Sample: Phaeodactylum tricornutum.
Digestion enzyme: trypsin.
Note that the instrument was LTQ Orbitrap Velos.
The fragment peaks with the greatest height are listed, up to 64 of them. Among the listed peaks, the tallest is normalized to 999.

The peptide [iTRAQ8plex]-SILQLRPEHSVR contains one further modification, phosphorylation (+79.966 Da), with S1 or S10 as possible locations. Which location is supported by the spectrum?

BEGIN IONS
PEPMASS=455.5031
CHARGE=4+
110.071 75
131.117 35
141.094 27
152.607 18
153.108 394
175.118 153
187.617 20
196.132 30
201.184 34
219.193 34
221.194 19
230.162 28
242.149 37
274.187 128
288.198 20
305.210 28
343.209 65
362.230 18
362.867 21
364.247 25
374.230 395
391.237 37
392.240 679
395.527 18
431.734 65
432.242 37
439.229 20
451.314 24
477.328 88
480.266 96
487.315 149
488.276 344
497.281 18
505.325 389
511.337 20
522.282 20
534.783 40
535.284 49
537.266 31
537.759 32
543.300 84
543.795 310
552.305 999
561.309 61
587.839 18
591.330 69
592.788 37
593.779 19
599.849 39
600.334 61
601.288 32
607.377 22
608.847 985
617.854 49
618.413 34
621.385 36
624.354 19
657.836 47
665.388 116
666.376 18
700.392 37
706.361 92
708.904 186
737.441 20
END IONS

The ion evidence from b1 at 392.240, b2 at 505.325 and y10(2+) at 657.836 matches a modified S10 and not a modification on S1. The modified residue is S10: [iTRAQ8plex]-SILQLRPEHS[Phospho]VR.

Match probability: 99%
Peaks accounted for:
175.118,y1
274.187,y2
537.266,y8(2+)
601.288,y9(2+)
657.836,y10(2+)
392.240,b1
505.325,b2
618.413,b3
621.385,b8(2+)
343.209,y3-H3PO4
480.266,y4-H3PO4
706.361,y6-H3PO4
431.734,y7-H3PO4(2+)
488.276,y8-H3PO4(2+)
552.305,y9-H3PO4(2+)
592.788,y9-NH3(2+)
608.847,y10-H3PO4(2+)
665.388,y11-H3PO4(2+)
487.315,b2-H2O
364.247,a1
477.328,a2
242.149,internal-LQ
511.337,internal-LQLR
110.071,imm H
305.210,whole tag